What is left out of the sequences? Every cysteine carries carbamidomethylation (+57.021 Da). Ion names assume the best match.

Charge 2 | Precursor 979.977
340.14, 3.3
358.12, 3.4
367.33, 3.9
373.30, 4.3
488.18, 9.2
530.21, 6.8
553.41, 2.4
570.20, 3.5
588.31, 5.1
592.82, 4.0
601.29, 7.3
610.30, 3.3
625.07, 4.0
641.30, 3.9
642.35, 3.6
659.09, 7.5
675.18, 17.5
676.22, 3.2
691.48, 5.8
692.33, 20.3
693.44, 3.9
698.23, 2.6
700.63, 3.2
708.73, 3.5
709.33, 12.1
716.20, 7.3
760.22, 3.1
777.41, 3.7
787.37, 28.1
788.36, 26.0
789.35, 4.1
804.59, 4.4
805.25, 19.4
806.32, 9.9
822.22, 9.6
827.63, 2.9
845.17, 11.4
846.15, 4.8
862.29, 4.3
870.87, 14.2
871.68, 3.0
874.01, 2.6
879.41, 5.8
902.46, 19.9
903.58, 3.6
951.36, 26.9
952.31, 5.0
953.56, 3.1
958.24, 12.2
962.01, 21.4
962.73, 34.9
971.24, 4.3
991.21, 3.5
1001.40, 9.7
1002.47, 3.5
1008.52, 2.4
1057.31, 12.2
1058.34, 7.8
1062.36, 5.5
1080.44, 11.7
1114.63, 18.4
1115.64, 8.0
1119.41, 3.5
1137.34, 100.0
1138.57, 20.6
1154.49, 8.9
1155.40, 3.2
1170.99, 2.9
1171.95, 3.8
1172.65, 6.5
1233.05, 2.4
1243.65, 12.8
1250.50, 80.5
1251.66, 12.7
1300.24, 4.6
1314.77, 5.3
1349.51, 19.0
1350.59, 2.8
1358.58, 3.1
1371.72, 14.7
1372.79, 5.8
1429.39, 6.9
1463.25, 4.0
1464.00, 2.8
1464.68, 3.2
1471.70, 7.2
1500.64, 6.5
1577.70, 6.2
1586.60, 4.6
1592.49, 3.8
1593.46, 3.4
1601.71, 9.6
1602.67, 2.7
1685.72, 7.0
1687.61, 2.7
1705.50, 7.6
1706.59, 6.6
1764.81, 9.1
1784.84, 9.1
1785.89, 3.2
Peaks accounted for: 530.21 [y4]; 788.36 [y6 +EE]; 951.36 [y7 +Y]; 1080.44 [y8 +E]; 1137.34 [y9 +G]; 1250.50 [y10 +L]; 1349.51 [y11 +V]; 675.18 [y11 2+]; 1577.70 [y13 +NN]; 870.87 [y14 2+ +Y]; 610.30 [b5]; 709.33 [b6 +V]; 822.22 [b7 +L]; 879.41 [b8 +G]; 1008.52 [b9 +E]; 1429.39 [b12 +YEE]; 1592.49 [b13 +Y]; 641.30 [y5-H2O]; 1062.36 [y8-H2O]; 1119.41 [y9-H2O]; 692.33 [b6-NH3]; 805.25 [b7-NH3]; 862.29 [b8-NH3]; 1154.49 [b10-NH3]; 1687.61 [b14-H2O]; 693.44 [b6-NH3 isotope]; 806.32 [b7-NH3 isotope]; 952.31 [y7 isotope]; 1155.40 [b10-NH3 isotope]; 1251.66 [y10 isotope]; 1350.59 [y11 isotope]; 1593.46 [b13 isotope]
Interpretation: AFYNNVLGEYEEYITK(+6)
Confidence: 99%
Chemical formula: C85[13C]6H129N19O29
Calculated monoisotopic mass: 1957.9405 Da
Share of listed intensity explained: 49%
Source protein: Ornithine aminotransferase, mitochondrial (Oat, P29758)
Residues: 114-129
Organism: Mus musculus
Observed mass: 1957.939 Da

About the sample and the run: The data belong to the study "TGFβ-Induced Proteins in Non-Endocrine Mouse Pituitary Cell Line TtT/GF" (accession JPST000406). Species of origin: Mus musculus. Enzyme: trypsin. The instrument used was LTQ Orbitrap. The fragment scans are low resolution (about ±0.5 m/z).